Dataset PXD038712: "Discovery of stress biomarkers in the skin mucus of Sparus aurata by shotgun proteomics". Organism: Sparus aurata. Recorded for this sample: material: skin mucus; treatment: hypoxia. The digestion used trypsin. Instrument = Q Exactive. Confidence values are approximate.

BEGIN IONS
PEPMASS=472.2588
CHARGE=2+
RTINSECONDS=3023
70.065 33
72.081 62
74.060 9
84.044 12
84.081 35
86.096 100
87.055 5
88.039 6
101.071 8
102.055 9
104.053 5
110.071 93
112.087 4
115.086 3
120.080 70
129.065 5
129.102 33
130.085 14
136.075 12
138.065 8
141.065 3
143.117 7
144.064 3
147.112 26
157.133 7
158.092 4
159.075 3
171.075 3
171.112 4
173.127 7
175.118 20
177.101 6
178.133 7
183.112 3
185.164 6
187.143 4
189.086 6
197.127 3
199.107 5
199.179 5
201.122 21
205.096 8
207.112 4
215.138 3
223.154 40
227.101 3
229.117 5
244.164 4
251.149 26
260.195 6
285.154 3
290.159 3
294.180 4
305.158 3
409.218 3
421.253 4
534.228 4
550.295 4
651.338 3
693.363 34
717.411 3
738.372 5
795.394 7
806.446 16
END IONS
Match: HLGNLSFR
Estimated confidence: about even
Not ruled out: HLGNISFR, about even
These differ only by I and L, which have the same mass.
Assignments under the best match: Imm-L/I = 86.10, Imm-N = 87.06, Imm-H = 110.07, Imm-R-NH3 = 112.09, Imm-F = 120.08, int(LG-CO) = 143.12, y1-NH3 = 158.09, int(LG) = 171.11, int(LS-CO) = 173.13, y1 = 175.12, int(LS-H2O) = 183.11, int(LS) = 201.12, a2 = 223.15, b2 = 251.15, int(LGN) = 285.15, b3-H2O = 290.16, y2-NH3 = 305.16, y3 = 409.22, y6 = 693.36, y7 = 806.45